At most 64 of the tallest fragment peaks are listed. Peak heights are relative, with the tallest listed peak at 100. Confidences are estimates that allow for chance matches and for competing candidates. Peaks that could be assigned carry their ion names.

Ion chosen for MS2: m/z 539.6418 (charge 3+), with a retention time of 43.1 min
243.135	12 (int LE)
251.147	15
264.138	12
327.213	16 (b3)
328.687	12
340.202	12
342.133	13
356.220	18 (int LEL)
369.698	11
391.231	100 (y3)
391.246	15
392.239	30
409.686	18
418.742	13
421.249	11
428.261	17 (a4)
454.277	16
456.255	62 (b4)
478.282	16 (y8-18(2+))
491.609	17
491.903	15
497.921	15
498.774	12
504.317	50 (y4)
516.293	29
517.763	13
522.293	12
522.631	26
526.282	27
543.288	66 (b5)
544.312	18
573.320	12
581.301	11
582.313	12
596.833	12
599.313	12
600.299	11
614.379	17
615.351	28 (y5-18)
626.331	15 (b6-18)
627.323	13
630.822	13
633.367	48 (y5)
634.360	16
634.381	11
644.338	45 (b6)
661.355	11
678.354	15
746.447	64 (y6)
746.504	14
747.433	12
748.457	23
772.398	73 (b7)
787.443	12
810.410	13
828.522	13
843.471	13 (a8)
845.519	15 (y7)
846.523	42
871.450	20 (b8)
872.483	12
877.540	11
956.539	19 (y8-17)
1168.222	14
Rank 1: RVAESTQVLELPFK
Conf.: secure, 99%
Error: +6.3 ppm; Share of listed intensity explained: 50%; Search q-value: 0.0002; Source protein: Antithrombin-III (SERPINC1, P41361); Residues whose order the peaks leave open: R1-A3, P12-K14

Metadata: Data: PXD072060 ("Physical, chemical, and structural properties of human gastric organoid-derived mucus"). Species listed for the study: Homo sapiens and Sus scrofa domesticus. Experimental condition: material: bioengineered gastric mucus (organoid air-liquid interface monolayer); strain: gastric organoid. Proteins were subjected to digestion with trypsin. Instrument = Bruker Daltonics timsTOF series.